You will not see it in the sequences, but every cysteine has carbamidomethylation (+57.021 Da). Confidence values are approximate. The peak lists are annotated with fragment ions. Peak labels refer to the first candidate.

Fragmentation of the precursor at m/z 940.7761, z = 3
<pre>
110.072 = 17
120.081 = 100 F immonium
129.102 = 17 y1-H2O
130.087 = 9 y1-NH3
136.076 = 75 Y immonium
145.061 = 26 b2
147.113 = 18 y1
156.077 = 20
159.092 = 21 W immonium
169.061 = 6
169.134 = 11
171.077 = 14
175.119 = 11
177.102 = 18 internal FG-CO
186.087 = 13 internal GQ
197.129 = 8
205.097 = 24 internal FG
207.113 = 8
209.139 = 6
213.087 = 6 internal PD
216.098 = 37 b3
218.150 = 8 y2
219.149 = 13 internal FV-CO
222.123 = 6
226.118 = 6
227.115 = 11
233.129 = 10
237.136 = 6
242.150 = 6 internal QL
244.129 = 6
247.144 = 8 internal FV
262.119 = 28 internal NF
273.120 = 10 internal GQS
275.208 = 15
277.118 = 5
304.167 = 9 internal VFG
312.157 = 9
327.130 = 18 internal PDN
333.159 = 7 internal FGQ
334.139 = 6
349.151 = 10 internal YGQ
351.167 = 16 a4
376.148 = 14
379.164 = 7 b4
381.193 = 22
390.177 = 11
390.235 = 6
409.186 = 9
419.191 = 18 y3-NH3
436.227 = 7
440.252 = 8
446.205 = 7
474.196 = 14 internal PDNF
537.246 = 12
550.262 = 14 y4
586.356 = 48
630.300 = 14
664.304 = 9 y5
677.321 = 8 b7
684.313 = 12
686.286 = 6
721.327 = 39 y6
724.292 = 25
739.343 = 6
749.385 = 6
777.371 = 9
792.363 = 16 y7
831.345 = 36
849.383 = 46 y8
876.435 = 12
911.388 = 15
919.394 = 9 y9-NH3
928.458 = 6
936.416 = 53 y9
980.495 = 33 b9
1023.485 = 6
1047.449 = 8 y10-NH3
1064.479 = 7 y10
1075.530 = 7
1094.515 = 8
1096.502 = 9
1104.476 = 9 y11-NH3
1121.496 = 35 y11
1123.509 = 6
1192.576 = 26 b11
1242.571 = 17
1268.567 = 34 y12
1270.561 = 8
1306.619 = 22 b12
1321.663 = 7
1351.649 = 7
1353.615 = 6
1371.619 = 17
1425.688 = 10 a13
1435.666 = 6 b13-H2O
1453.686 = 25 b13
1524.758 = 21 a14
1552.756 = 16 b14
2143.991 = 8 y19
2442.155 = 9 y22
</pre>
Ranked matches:
1. SGAYGQLFRPDNFVFGQSGAGNNW[+31.9898]AK [90%]
Mods: dioxidation on W24 | Elemental formula: C126H178N36O39 | Monoisotopic mass: 2819.3052 Da | Share of listed intensity explained: 64% | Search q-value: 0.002 | Observed mass: 2819.306 Da | Residues the ladder does not order: S1-G2, G5-L7, F8-R9, P10-D11, N23-W24

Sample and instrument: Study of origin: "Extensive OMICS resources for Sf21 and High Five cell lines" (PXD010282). Species listed for the study: Spodoptera frugiperda and Trichoplusia ni. The sample: strain: Sf21; material: cells; extract: tryptic peptides, high pH reversed-phase prefractionated; method: MaxQuant Andromeda peak list, HCD FTMS. Protein digestion was performed with trypsin. Processing: isotope clusters collapsed and converted to charge 1; other peaks left as measured.